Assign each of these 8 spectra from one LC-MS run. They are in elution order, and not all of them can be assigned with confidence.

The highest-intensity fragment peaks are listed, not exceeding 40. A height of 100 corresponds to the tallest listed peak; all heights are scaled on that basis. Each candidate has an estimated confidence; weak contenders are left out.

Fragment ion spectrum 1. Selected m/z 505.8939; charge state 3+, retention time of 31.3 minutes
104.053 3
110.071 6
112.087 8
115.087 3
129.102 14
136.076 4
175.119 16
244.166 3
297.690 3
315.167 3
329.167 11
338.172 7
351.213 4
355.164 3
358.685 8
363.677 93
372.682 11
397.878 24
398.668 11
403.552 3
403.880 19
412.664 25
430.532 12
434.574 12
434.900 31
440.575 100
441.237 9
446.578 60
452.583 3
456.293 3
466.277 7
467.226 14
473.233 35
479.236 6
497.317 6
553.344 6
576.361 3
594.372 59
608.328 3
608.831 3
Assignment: S(ph)GMRSRS(ph)PPRPK
Posterior probability: 45%
Other candidates: SGMRS(ph)RS(ph)PPRPK 40%
The doubt is over which residue is modified.
From protein: Splicing factor Cactin (CACTIN, Q8WUQ7)
Interpreted peaks (best match): 244.166 y2, 497.317 y4, 594.372 y5, 297.690 y5²⁺, 129.102 y1-H2O, 372.682 y6-NH3²⁺, 329.167 b6-H3PO4²⁺, 412.664 b7-H3PO4²⁺, 473.233 p-H3PO4³⁺, 351.213 int PPR, 104.053 immonium M, 112.087 immonium R-NH3

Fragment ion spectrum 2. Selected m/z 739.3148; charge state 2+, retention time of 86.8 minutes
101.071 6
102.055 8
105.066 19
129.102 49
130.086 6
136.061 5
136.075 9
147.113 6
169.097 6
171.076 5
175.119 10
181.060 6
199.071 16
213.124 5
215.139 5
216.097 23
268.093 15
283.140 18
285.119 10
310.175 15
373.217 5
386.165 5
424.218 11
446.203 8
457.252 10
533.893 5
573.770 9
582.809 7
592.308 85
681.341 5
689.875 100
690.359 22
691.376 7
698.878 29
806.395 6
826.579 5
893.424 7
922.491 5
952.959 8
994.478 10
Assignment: SQS(ph)TTSDVPANYK
Posterior probability: 80%
Other candidates: SQST(ph)TSDVPANYK 15%
The doubt is over which residue is modified.
From protein: TBC1 domain family member 22B (TBC1D22B, Q9NU19)
Interpreted peaks (best match): 147.113 y1, 310.175 y2, 424.218 y3, 592.308 y5, 691.376 y6, 806.395 y7, 994.478 y9, 216.097 b2, 129.102 y1-H2O, 130.086 y1-NH3, 199.071 b2-NH3, 285.119 b3-H3PO4, 386.165 b4-H3PO4, 283.140 int PAN, 446.203 int PANY, 101.071 immonium Q, 136.075 immonium Y

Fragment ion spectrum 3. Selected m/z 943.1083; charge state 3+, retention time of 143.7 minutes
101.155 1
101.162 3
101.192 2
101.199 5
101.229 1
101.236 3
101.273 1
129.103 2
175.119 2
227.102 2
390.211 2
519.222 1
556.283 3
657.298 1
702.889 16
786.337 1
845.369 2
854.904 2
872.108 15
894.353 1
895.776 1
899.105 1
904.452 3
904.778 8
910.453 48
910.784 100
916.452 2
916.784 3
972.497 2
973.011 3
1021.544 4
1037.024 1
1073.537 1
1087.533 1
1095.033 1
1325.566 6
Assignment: DGGGVRDEGPAAAGDGLGRPLGPTPS(ph)QSR
Posterior probability: 65%
Other candidates: DGGGVRDEGPAAAGDGLGRPLGPT(ph)PSQSR 15%; DGGGVRDEGPAAAGDGLGRPLGPTPSQS(ph)R 5%
The doubt is over which residue is modified.
From protein: Solute carrier family 12 member 2 (SLC12A2, P55011)
Interpreted peaks (best match): 175.119 y1, 390.211 y3, 657.298 b7, 786.337 b8, 1325.566 b15, 854.904 b19²⁺, 1087.533 b24²⁺, 556.283 y5-H3PO4, 1021.544 y10-H3PO4, 702.889 y14-H3PO4²⁺, 972.497 y21-H3PO4²⁺, 910.453 p-H3PO4³⁺, 910.784 p-H3PO4³⁺ 13C

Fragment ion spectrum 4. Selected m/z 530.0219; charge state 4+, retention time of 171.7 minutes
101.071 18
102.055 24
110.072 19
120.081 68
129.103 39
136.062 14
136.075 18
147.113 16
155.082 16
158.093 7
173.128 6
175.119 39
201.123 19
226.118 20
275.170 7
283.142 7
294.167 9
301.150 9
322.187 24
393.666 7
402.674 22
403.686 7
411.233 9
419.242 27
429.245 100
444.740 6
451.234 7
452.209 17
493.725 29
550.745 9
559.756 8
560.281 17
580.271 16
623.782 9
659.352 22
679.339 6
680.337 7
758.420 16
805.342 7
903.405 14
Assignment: RHTLS(ph)EVTNQLVVMPGAGK
Posterior probability: 60%
Other candidates: RHT(ph)LSEVTNQLVVMPGAGK 40%
The doubt is over which residue is modified.
From protein: Serine/threonine-protein kinase SIK2 (SIK2, Q9H0K1)
Interpreted peaks (best match): 147.113 y1, 275.170 y3, 429.245 y5, 560.281 y6, 659.352 y7, 758.420 y8, 294.167 b2, 402.674 b6²⁺, 903.405 b7, 452.209 b7²⁺, 559.756 b9²⁺, 623.782 b10²⁺, 680.337 b11²⁺, 129.103 y1-H2O, 393.666 b6-H2O²⁺, 493.725 b8-H2O²⁺, 550.745 b9-H2O²⁺, 155.082 int PG, 173.128 int VT-CO, 201.123 int VT, 226.118 int PGA, 283.142 int PGAG, 101.071 immonium Q, 102.055 immonium E, 110.072 immonium H

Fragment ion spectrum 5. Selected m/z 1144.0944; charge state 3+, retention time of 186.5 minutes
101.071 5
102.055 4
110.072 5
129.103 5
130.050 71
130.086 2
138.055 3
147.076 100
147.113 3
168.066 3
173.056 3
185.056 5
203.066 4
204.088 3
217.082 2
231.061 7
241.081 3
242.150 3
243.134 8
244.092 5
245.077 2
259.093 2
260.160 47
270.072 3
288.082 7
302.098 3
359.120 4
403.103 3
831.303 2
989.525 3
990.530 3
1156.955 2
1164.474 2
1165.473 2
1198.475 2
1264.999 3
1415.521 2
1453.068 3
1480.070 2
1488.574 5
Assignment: DDGDEEGLLTHS(ph)EEELEHS(ph)QDTDADDGALQ
Posterior probability: 30%
Other candidates: DDGDEEGLLT(ph)HSEEELEHS(ph)QDTDADDGALQ 15%; DDGDEEGLLTHS(ph)EEELEHSQDT(ph)DADDGALQ 10%; DDGDEEGLLT(ph)HS(ph)EEELEHSQDTDADDGALQ 10%
The doubt is over which residue is modified.
Interpreted peaks (best match): 147.076 y1, 260.160 y2, 231.061 b2, 288.082 b3, 831.303 b8, 130.050 y1-NH3, 242.150 y2-H2O, 243.134 y2-NH3, 270.072 b3-H2O, 1164.474 b11-H2O, 1415.521 b25-H3PO4²⁺, 203.066 a2, 173.056 int DG, 217.082 int DT, 241.081 int EE-H2O, 244.092 int QD, 245.077 int DE, 259.093 int EE, 302.098 int GDE, 359.120 int ADDG, 101.071 immonium Q, 102.055 immonium E, 110.072 immonium H, 1165.473 b11-H2O 13C

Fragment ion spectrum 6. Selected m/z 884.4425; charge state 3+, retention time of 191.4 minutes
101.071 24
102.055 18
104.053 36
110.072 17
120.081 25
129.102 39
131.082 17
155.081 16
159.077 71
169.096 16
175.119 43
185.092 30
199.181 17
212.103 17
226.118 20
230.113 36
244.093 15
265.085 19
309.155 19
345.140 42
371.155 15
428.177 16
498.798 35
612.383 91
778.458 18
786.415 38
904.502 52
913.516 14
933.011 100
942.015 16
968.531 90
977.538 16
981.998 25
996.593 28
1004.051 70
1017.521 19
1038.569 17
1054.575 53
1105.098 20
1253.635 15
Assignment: TGADTTAAGPLFQQRPYPS(ph)PGAVLR
Posterior probability: 99%
Explained intensity: 70%
From protein: Polyglutamine-binding protein 1 (PQBP1, O60828)
Interpreted peaks: 175.119 y1, 612.383 y6, 981.998 y17²⁺, 1017.521 y18²⁺, 159.077 b2, 230.113 b3, 345.140 b4, 778.458 y8-H3PO4, 1038.569 y10-H3PO4, 904.502 y16-H3PO4²⁺, 933.011 y17-H3PO4²⁺, 968.531 y18-H3PO4²⁺, 1004.051 y19-H3PO4²⁺, 1054.575 y20-H3PO4²⁺, 1105.098 y21-H3PO4²⁺, 212.103 b3-H2O, 428.177 b5-H2O, 131.082 a2, 155.081 int GP, 226.118 int AGP, 244.093 int GAD, 101.071 immonium Q, 120.081 immonium F

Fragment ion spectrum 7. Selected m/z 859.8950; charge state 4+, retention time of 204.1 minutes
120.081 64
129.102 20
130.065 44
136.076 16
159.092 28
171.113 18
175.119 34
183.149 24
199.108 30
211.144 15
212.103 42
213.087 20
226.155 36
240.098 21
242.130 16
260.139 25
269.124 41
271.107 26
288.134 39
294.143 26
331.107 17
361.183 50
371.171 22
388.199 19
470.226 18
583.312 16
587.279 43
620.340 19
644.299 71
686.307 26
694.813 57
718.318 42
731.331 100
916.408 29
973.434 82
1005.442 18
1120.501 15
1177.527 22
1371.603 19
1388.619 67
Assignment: WTPKS(ph)PLDPDSGLLSC(cam)TLPNGFGGQSGPEGER
Posterior probability: 90%
Explained intensity: 82%
From protein: Sentrin-specific protease 3 (SENP3, Q9H4L4)
Interpreted peaks: 175.119 y1, 361.183 y3, 587.279 y5, 294.143 y5²⁺, 644.299 y6, 731.331 y7, 916.408 y9, 973.434 y10, 1120.501 y11, 1177.527 y12, 1388.619 y14, 694.813 y14²⁺, 288.134 b2, 1005.442 b8, 1371.603 y14-NH3, 260.139 a2, 171.113 int GL, 183.149 int PL-CO, 199.108 int TP, 211.144 int PL, 212.103 int PN, 213.087 int DP, 226.155 int PK, 269.124 int PNG, 470.226 int PDSGL, 583.312 int PDSGLL, 718.318 int PKS(ph)PLD, 120.081 immonium F, 159.092 immonium W

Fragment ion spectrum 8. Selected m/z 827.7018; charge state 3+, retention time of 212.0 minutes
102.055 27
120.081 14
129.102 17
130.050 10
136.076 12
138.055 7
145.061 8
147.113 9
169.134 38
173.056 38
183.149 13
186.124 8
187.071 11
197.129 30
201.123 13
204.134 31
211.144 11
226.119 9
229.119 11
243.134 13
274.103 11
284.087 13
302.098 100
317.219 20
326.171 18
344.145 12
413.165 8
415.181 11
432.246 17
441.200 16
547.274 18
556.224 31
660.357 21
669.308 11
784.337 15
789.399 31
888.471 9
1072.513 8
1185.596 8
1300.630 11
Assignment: DGELPVEDDIDLS(ph)DVELDDLGK
Posterior probability: 99%
Explained intensity: 90%
From protein: Protein disulfide-isomerase A6 (PDIA6, Q15084)
Interpreted peaks: 147.113 y1, 204.134 y2, 317.219 y3, 432.246 y4, 547.274 y5, 660.357 y6, 789.399 y7, 888.471 y8, 173.056 b2, 302.098 b3, 415.181 b4, 129.102 y1-H2O, 186.124 y2-H2O, 1072.513 y10-H3PO4, 1185.596 y11-H3PO4, 1300.630 y12-H3PO4, 284.087 b3-H2O, 145.061 a2, 274.103 a3, 169.134 int PV-CO, 183.149 int LP-CO, 187.071 int GE, 197.129 int PV, 201.123 int VE-CO, 211.144 int LP, 229.119 int VE, 243.134 int EL, 326.171 int PVE, 344.145 int VED, 441.200 int PVED, 556.224 int PVEDD, 669.308 int PVEDDI, 102.055 immonium E

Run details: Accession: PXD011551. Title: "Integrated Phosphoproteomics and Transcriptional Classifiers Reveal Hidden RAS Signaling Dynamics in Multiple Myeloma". Organism(s): Homo sapiens. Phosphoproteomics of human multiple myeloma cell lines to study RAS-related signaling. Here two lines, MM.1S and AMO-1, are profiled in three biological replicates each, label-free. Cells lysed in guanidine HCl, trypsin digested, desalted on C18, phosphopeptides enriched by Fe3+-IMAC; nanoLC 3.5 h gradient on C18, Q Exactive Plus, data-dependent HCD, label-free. Sample conditions: health: multiple myeloma; strain: AMO-1; extract: phosphopeptide enrichment (Fe3+-IMAC). Proteolytic enzyme: trypsin. Peptides were fragmented with HCD and the spectra were recorded on Q Exactive Plus.